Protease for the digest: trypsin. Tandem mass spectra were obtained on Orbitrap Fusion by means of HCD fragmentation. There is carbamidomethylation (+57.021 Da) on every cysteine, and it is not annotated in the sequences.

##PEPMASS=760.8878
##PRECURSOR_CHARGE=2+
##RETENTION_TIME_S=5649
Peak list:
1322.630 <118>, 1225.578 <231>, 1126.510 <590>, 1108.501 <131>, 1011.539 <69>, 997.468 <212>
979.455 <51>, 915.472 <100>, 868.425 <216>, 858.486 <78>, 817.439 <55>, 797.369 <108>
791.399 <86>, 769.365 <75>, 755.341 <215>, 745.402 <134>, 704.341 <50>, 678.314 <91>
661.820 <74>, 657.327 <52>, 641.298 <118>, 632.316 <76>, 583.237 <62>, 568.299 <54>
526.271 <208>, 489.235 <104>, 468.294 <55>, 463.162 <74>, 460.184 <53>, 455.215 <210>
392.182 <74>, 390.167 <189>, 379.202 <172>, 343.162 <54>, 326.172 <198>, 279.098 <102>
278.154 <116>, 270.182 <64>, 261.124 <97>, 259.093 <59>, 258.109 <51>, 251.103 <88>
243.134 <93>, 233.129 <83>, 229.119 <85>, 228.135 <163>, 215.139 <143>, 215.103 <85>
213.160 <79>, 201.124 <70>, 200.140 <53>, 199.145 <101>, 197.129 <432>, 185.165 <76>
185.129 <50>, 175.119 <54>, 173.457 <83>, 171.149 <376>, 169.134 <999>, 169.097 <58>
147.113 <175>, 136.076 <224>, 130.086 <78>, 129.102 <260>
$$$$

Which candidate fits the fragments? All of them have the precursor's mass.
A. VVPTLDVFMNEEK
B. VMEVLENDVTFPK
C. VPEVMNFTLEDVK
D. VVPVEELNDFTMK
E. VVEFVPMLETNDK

D, which is VVPVEELNDFTMK. Compare the matched b and y ions: 5 for A, 1 for B, 3 for C, 13 for D and 4 for E.

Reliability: 99%
Fragment assignments:
1126.510 y9
171.149 a2
129.102 y1-18
1225.578 y10
868.425 y7
755.341 y6
997.468 y8
455.215 internal PVEE
526.271 y4
326.172 internal PVE
147.113 y1
379.202 y3
1108.501 y9-18
641.298 y5
1322.630 y11
278.154 y2
199.145 b2
261.124 y2-17
130.086 y1-17
661.820 y11^2
568.299 internal PVEEL
343.162 internal LND
979.455 y8-18